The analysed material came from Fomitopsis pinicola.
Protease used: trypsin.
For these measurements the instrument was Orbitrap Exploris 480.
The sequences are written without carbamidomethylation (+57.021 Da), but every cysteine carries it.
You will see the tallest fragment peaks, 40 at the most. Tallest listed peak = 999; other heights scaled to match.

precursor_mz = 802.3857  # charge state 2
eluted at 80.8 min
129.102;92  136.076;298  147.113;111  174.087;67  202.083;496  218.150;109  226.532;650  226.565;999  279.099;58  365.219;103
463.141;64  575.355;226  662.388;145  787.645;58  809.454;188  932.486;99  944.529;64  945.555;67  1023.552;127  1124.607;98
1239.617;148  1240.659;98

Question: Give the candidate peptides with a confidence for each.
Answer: SNYDTDVFSPIFAK (firm, 99%)

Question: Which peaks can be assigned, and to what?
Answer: b2 (202.083), Y immonium (136.076), y5 (575.355), y7 (809.454), y11 (1239.617), y6 (662.388), y9 (1023.552), y1 (147.113), y2 (218.150), y3 (365.219), y10 (1124.607), y1-H2O (129.102), a2 (174.087), b4-NH3 (463.141), int. YD (279.099)

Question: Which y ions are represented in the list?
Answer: y1, y2, y3, y5, y6, y7, y9, y10 and y11.

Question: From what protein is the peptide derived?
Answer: Alanine--tRNA ligase (ALA1, A0A165KYU9, Daedalea quercina), residues 283 to 296 (shared; other genes: 1).

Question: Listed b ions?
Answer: b2.

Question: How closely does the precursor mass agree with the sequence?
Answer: The calculated value is m/z 802.3856, and the resulting error is +0.2 ppm.